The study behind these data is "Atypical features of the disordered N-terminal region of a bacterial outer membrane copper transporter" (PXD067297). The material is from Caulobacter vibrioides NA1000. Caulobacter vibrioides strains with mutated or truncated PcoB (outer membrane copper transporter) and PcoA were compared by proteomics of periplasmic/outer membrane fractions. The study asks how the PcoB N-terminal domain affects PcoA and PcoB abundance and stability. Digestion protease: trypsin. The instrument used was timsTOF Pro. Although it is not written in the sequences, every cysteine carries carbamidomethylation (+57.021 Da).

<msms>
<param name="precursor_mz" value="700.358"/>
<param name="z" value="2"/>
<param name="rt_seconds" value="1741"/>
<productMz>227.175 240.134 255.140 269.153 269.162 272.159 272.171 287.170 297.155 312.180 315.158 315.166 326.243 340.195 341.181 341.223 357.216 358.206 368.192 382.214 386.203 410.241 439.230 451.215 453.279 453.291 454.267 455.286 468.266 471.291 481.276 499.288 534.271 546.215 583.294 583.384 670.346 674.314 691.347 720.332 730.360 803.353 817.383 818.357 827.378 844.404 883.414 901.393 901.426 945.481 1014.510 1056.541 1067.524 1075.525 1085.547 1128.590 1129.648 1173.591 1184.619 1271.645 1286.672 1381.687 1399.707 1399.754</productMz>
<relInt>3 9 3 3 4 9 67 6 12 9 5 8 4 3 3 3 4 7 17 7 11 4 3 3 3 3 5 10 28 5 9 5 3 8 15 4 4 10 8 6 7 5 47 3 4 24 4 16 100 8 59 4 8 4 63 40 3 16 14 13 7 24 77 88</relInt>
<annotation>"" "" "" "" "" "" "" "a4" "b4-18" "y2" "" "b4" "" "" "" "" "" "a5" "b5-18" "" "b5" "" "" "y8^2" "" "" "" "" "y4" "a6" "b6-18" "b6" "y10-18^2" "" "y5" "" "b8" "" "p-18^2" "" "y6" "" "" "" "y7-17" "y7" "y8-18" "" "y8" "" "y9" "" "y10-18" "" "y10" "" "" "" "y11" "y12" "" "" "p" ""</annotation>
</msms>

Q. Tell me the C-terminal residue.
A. Arginine (R)

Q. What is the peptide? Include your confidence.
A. GASVALGNFDGVHR
Chance of being right: 99%
Looks chimeric with: LLVEKPGEFDPR (2+, m/z 700.38): 227.175 -> b2, 272.171 -> y2, 326.243 -> b3, 455.286 -> b4, 583.384 -> b5, 720.332 -> y6, 817.383 -> y7, 945.481 -> y8, 1128.590 -> b10, 1173.591 -> y10, 1286.672 -> y11